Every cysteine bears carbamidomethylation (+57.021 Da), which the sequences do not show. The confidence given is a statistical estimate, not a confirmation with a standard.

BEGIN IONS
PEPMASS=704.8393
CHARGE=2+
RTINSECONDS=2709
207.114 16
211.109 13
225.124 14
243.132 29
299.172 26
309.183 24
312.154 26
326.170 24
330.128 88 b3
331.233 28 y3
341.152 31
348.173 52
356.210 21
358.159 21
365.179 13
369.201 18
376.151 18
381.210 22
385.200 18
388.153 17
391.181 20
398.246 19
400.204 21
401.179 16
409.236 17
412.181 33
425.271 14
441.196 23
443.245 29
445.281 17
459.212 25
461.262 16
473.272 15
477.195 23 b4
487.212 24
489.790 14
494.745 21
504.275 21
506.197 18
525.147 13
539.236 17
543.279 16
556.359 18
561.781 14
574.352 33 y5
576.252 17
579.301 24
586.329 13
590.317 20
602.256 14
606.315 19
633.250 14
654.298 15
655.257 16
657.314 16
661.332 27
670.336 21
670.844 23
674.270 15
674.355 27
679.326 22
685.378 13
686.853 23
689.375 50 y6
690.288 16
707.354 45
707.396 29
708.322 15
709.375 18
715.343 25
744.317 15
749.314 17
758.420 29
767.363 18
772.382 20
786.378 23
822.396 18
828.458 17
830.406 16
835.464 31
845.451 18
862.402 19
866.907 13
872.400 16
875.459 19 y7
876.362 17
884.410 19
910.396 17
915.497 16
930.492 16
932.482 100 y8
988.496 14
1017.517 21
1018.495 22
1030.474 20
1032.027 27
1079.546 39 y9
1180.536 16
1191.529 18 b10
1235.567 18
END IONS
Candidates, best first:
1. AEEFGWDKDLAK, probability 0.99
Modifications: none | Formula: C64H93N15O21 | Calculated mass: 1407.6670 Da | Precursor error: -2.1 ppm | Cleavages seen: 7 of 11 | Precursor neutral mass: 1407.664 Da | Peptide ends: one end was not made by the enzyme | Stretches of unproven order: A1-E3, K8-D9, A11-K12

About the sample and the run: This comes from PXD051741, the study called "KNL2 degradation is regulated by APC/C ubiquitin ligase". Biological source: Arabidopsis thaliana. Conditions of this sample: extract: IgG bead affinity purification, in-gel tryptic digest. The enzyme used for digestion was trypsin. Analysis was carried out on maXis.